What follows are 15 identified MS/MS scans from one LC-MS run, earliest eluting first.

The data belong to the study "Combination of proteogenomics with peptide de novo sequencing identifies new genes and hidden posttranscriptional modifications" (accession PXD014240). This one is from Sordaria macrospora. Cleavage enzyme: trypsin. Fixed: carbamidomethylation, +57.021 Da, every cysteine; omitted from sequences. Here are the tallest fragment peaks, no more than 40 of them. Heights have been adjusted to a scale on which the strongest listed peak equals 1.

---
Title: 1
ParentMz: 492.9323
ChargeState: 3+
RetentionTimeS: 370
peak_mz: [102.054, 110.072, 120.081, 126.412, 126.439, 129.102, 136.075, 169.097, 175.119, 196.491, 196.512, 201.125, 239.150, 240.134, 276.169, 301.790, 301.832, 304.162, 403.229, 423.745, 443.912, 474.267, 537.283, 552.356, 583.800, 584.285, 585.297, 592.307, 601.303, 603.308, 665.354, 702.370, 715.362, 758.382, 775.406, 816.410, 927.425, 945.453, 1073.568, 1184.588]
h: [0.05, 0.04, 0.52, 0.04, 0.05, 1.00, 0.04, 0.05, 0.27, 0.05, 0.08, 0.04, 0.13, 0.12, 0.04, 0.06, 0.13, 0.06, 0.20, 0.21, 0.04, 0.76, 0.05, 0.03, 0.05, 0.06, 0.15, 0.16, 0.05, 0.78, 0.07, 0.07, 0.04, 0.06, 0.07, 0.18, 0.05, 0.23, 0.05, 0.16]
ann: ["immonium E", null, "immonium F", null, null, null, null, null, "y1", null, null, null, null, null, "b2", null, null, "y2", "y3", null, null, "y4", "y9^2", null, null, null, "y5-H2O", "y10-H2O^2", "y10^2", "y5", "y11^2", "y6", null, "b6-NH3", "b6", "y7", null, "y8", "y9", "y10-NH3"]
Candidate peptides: {"FKQKENVEAVER": 0.99}

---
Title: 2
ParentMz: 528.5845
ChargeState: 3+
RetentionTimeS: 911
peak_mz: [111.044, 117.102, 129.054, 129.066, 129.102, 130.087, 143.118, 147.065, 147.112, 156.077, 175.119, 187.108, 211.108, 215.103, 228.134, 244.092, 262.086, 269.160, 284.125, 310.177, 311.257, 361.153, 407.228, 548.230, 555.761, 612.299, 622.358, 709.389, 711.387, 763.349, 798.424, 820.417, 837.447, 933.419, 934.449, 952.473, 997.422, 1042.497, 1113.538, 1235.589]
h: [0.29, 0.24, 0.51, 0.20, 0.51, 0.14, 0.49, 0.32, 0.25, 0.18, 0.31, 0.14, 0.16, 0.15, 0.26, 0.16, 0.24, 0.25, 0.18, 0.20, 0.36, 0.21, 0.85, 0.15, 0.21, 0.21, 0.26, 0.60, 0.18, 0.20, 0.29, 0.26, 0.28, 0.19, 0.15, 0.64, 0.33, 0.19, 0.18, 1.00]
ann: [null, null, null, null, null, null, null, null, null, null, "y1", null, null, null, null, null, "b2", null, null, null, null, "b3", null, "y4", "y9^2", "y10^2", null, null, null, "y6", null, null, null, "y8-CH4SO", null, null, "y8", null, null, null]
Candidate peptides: {"M[Oxidation]NVILSM[Oxidation]SKEEDR": 0.99}

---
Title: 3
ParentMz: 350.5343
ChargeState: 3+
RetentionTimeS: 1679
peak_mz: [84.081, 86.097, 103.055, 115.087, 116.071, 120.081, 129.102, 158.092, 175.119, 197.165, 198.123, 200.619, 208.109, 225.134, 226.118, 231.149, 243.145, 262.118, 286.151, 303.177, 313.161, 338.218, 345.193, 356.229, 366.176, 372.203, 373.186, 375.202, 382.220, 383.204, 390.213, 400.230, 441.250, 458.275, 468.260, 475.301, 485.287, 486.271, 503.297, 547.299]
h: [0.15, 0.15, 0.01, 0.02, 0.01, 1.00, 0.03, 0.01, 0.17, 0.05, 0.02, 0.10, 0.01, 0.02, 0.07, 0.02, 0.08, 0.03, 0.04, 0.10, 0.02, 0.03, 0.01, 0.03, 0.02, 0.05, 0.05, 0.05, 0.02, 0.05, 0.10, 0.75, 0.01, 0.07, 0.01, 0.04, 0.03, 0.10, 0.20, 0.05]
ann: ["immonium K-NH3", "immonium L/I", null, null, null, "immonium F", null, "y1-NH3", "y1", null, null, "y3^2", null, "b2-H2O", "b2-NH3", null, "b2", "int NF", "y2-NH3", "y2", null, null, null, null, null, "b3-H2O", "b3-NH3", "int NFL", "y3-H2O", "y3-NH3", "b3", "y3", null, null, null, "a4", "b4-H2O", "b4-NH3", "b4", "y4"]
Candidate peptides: {"KNFLFPQR": 0.99}

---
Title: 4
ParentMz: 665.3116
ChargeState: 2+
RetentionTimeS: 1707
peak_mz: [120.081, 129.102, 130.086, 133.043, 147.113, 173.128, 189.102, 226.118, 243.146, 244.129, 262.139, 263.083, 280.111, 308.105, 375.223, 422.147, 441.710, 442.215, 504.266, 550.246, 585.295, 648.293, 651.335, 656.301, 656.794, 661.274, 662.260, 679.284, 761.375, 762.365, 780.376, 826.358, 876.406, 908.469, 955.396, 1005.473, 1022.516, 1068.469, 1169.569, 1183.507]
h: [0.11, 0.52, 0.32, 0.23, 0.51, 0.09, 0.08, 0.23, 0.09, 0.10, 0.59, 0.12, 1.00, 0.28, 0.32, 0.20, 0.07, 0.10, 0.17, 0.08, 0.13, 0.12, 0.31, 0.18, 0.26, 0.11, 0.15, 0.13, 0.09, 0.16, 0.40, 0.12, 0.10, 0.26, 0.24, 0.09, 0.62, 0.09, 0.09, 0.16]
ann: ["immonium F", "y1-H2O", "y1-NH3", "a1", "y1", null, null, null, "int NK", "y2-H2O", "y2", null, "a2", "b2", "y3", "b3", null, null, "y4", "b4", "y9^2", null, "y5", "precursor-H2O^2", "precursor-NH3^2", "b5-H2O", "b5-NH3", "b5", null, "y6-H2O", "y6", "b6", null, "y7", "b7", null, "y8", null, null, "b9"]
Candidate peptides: {"CFNKEFELDK": 0.99}

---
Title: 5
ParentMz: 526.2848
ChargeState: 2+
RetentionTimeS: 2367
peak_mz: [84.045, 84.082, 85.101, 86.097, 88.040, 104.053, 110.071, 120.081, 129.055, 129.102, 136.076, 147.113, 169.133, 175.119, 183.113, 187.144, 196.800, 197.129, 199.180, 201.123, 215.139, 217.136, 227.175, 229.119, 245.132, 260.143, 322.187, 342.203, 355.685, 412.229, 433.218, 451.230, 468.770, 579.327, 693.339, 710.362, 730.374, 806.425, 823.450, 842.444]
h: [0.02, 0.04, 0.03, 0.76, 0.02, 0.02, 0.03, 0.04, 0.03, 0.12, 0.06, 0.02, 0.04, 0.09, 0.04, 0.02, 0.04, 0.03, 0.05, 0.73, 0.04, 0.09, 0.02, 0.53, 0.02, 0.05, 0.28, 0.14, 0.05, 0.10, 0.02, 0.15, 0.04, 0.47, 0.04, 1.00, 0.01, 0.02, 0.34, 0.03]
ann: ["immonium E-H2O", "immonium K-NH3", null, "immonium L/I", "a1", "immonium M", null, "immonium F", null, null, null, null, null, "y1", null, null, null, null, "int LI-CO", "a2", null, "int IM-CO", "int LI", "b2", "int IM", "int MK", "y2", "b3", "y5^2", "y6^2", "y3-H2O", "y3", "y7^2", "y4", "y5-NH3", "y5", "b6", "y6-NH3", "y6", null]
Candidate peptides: {"DLIMKEFR": 0.99}

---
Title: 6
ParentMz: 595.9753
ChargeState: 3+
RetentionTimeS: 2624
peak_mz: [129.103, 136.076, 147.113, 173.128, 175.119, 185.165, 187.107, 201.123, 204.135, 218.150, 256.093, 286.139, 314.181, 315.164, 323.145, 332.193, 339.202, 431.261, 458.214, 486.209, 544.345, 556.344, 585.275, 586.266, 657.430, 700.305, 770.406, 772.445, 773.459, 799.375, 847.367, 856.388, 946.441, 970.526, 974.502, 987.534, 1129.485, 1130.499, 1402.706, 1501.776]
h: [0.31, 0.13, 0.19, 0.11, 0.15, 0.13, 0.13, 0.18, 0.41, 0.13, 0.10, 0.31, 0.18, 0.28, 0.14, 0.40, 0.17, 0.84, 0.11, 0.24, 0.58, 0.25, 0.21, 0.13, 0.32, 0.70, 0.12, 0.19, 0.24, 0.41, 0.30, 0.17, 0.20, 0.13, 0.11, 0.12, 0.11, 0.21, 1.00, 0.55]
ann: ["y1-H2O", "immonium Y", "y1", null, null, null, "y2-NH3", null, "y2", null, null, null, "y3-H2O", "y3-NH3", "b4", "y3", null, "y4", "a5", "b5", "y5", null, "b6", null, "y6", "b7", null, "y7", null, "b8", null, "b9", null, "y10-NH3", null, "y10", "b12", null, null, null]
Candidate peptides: {"AGGHYVDVGGTDLIVQGK": 0.99}

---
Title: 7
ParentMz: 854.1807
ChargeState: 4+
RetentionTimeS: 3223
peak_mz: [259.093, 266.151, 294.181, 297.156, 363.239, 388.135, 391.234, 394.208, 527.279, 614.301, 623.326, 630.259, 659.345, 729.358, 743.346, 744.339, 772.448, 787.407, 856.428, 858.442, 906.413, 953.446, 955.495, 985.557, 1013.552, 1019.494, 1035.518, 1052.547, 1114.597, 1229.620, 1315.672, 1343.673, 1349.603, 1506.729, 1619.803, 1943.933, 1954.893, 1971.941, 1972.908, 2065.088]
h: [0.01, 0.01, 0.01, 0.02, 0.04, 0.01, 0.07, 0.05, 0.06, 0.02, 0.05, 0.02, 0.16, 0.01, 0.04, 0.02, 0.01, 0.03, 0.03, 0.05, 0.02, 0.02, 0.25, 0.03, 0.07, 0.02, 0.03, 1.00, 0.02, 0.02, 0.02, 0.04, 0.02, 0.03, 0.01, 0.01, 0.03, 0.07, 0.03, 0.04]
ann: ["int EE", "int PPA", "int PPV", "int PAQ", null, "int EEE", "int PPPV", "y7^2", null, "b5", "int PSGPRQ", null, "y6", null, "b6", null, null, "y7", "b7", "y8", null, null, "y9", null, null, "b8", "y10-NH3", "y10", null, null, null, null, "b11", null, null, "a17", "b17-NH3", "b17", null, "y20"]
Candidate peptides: {"IIEEEELYNDTPSGPRQPPPVPPAQPNSSVR": 0.90}

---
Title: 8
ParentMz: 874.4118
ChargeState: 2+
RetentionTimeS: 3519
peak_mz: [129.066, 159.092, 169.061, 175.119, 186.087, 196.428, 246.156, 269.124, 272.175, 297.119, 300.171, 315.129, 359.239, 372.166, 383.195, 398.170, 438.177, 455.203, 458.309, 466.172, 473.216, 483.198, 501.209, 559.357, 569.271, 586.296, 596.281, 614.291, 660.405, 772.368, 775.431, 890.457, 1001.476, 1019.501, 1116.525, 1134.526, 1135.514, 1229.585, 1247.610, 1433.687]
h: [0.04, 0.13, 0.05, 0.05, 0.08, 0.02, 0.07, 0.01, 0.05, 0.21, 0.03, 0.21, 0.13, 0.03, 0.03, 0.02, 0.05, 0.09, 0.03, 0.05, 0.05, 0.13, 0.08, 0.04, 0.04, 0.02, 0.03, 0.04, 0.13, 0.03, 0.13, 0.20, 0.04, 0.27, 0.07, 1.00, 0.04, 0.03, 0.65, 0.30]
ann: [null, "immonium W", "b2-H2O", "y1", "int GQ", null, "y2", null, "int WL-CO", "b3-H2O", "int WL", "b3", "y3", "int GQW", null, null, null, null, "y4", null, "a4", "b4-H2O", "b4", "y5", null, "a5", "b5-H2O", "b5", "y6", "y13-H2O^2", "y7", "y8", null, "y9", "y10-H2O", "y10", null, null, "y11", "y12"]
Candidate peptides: {"EGQWLDEDDTTVLAR": 0.99}

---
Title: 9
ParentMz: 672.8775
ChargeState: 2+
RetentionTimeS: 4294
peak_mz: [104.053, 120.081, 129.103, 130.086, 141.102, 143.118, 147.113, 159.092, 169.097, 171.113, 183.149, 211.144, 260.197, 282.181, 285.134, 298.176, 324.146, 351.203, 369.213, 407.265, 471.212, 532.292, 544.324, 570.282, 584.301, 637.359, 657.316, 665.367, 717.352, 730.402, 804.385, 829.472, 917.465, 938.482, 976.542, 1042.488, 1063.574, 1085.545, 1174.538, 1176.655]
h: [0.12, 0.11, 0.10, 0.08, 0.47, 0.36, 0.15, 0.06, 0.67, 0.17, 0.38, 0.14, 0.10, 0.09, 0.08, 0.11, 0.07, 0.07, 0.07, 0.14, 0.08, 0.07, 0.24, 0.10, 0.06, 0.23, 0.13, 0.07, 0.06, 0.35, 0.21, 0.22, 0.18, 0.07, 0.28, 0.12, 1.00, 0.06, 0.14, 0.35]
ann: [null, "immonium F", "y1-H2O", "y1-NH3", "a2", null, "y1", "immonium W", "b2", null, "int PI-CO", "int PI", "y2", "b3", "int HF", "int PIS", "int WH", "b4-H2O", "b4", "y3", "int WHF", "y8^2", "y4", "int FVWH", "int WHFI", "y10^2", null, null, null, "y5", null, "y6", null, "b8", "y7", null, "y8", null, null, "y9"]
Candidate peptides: {"APISFVWHFIK": 0.99}

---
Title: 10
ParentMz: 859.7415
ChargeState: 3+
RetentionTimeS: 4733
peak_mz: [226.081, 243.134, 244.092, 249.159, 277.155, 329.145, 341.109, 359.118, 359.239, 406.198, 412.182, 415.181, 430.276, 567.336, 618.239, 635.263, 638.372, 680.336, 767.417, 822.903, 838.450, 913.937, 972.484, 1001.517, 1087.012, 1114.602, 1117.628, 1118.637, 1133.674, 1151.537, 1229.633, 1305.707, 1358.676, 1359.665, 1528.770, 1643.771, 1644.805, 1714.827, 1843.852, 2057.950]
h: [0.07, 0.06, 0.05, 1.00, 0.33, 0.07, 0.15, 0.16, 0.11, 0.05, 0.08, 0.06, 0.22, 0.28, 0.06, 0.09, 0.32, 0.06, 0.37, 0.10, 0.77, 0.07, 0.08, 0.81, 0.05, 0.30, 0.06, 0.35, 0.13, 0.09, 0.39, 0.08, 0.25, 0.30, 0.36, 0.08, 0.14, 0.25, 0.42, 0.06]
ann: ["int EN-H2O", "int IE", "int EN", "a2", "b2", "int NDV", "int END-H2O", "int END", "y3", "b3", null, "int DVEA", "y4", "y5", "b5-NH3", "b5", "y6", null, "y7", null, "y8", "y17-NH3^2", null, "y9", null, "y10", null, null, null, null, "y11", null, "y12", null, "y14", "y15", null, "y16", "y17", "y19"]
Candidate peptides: {"YIENDVEADGLEDLYAEAHAAIR": 0.99}

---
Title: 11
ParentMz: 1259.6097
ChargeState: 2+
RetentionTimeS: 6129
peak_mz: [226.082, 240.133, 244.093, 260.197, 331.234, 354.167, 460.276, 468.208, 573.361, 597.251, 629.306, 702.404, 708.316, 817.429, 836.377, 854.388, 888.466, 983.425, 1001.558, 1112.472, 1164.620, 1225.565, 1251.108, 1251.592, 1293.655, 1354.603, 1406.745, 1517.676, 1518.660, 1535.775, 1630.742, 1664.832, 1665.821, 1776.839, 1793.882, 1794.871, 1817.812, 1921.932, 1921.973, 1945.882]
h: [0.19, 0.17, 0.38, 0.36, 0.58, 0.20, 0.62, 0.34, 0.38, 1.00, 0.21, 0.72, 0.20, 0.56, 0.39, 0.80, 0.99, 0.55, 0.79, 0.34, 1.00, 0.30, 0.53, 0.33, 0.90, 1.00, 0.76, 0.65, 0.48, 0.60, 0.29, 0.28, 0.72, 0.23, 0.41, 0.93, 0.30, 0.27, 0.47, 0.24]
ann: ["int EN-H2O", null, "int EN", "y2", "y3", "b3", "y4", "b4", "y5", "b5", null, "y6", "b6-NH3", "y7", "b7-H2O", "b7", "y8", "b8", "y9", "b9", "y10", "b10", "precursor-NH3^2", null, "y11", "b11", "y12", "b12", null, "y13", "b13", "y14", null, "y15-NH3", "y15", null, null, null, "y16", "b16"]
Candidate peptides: {"[Gln->pyro-Glu]-QLENEKEEELEYLADEIEALK": 0.99}

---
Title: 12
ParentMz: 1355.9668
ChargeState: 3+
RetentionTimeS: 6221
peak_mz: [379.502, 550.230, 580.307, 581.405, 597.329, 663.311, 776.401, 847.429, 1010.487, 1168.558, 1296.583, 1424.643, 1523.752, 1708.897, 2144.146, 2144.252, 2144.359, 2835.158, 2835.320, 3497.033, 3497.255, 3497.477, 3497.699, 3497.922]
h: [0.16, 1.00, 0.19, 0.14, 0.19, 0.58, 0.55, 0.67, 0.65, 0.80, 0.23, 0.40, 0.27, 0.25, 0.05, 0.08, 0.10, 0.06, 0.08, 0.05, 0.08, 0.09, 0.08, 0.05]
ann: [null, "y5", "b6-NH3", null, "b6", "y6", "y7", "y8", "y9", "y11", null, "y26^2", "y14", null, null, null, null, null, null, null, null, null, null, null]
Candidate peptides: {"LVANAQPTFFELM[Oxidation]ALCM[Oxidation]GDQSDAVQQSAYALLGDCAK": 0.90}

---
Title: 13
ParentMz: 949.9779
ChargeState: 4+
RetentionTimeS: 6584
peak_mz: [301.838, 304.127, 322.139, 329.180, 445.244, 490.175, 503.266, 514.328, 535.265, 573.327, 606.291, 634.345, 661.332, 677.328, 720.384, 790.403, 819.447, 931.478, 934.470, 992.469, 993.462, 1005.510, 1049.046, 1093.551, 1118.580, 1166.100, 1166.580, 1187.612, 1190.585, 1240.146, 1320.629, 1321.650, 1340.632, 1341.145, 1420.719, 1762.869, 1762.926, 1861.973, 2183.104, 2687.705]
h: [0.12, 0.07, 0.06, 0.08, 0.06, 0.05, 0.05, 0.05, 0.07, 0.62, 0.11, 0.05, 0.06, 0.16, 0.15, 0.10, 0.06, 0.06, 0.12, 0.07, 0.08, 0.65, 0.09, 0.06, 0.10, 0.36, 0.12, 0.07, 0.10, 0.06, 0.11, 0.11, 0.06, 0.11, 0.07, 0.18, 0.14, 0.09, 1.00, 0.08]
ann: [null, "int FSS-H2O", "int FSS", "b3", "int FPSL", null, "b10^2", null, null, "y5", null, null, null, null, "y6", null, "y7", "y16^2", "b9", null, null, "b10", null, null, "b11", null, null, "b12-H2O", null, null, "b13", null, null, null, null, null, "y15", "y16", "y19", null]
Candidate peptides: {"TQVPTHQAAALSDFFSSFVTLEDLDKEVFPSLEK": 0.90}

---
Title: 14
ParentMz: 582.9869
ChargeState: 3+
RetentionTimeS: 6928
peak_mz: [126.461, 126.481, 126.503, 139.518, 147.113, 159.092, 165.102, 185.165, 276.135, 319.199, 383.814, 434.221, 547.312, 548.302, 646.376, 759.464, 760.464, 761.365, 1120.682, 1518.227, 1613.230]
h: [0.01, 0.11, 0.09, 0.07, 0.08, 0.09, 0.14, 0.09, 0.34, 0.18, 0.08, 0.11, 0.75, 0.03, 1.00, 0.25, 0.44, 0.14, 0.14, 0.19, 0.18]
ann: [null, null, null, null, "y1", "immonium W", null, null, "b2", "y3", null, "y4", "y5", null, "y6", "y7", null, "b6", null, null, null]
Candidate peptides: {"FQWLDAVQIVLDTAK": 0.99}

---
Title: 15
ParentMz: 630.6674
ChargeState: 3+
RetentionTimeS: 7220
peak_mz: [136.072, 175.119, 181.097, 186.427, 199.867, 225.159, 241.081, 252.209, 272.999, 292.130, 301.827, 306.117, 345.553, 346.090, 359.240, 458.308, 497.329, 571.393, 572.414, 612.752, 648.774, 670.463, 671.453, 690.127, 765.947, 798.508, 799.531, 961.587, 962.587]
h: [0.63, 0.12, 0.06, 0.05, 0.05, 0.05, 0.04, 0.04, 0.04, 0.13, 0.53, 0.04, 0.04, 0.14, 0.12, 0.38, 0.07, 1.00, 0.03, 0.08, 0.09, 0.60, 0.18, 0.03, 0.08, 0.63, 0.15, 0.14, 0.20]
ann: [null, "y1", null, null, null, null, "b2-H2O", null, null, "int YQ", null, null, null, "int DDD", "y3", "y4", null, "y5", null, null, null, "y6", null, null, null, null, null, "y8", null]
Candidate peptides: {"EEVDDDLLYQVLVALR": 0.90}